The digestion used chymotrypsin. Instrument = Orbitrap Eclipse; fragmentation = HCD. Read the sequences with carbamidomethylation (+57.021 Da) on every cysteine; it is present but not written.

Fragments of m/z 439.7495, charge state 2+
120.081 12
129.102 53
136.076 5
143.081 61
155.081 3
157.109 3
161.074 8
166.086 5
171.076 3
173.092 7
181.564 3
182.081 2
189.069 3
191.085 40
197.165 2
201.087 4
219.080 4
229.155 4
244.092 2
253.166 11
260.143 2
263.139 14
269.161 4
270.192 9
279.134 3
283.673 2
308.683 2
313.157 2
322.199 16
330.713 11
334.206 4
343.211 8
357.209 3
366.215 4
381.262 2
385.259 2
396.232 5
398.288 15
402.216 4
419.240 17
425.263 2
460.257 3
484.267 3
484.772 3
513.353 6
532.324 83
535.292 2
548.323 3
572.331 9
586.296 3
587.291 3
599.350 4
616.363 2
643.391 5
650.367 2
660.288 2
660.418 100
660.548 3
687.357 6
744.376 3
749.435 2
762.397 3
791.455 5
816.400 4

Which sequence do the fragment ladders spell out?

Precursor (2+) at m/z 439.7495: neutral mass 877.484 Da.

The y series goes from the C-terminus, and its starting value is water plus a proton (19.018):
y1 166.086: +147.068 = F
y2 263.139: +97.053 = P
y3 419.240: +156.101 = R
y4 532.324: +113.084 = L/I
y5 660.418: +128.094 = K
y6 791.455: +131.037 = M
The last y ion falls 87.04 short of MH+, which corresponds to S

Starting from a proton (1.007), the b series reads from the N-terminus:
b2 219.080: +218.073 = a gap (could be A + M(+15.99), or M + S, in either order)
b4 460.257: +241.177 = a gap (could be K + L/I, in either order)
b5 616.363: +156.106 = R
Taking water and the last b ion from MH+ leaves 244.12 = a gap (could be F + P, or L/I + M, in either order)

The peptide matched here is SMKIRPF; its mass is calculated as 877.484 Da. Note that the steps do not separate L from I.

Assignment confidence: 0.99
Peaks accounted for: 120.081 = imm. F | 166.086 = y1 | 191.085 = a2 | 219.080 = b2 | 260.143 = MK internal | 263.139 = y2 | 270.192 = IR internal | 308.683 = b5^2 | 322.199 = y5-17^2 | 330.713 = y5^2 | 357.209 = b6^2 | 396.232 = y6^2 | 398.288 = KIR internal | 402.216 = y3-17 | 419.240 = y3 | 460.257 = b4 | 532.324 = y4 | 616.363 = b5 | 643.391 = y5-17 | 660.418 = y5 | 791.455 = y6